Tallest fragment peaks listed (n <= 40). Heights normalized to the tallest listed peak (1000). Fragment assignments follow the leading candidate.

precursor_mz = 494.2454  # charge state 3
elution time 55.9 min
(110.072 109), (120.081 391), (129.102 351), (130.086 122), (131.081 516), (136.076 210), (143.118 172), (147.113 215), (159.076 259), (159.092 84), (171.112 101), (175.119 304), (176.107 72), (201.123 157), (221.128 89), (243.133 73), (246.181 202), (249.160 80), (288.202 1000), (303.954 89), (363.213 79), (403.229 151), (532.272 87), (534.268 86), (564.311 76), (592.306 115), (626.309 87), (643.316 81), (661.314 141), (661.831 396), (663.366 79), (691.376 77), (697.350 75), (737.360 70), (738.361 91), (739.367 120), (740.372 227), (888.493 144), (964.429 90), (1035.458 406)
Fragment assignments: none made
Top hit: no reliable match

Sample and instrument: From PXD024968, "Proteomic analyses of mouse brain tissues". Organism of origin: Mus musculus. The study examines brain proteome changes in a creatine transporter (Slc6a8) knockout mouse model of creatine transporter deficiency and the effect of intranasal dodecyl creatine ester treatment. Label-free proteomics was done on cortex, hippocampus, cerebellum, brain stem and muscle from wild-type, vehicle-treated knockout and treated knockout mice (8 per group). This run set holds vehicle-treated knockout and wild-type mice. Digestion was done with trypsin. Setup: Q Exactive HF, HCD.